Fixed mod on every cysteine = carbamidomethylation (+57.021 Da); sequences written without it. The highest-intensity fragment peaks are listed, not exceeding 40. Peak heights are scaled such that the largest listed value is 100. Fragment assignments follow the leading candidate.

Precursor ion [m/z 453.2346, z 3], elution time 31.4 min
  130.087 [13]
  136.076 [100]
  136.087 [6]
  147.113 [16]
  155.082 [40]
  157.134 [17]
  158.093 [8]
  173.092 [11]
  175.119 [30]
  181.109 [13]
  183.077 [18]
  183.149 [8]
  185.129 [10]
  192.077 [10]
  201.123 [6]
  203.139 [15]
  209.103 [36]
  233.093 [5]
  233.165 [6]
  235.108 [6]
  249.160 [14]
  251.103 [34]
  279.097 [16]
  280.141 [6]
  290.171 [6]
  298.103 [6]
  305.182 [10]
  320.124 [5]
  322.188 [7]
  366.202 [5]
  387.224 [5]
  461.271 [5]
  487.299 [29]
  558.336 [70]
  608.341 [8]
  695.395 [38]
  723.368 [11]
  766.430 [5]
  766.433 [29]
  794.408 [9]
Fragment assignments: imm. Y = 136.08 | int(IA-CO) = 157.13 | y_1-NH3 = 158.09 | a_2 = 173.09 | y_1 = 175.12 | int(AH-CO) = 181.11 | b_2-H2O = 183.08 | int(IA) = 185.13 | int(AH) = 209.10 | int(DY-CO) = 251.10 | int(DY) = 279.10 | int(AHA) = 280.14 | b_3-H2O = 298.10 | int(IAH) = 322.19 | y_4 = 487.30 | y_5 = 558.34 | y_6 = 695.40 | y_7 = 766.43
Rank 1: EADYIAHAAQLR (prob. 0.90)
PTMs: none | Protein match: Heme-binding protein 1 (HEBP1, A0A9L0RVR8) | Location: 189-200 | Species: Equus caballus | Measured neutral mass: 1356.682 Da | Residues the ladder does not order: E1-I5, A9-L11

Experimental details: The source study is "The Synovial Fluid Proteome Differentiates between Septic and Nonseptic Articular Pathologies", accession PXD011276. The sample derives from Equus caballus. Recorded for this sample: material: synovial fluid; health: healthy; collection: post mortem, abattoir; extract: ProteoMiner low-abundance protein enrichment, on-bead tryptic digest. The proteins underwent trypsin digestion. Measurements were performed with Q Exactive as the instrument.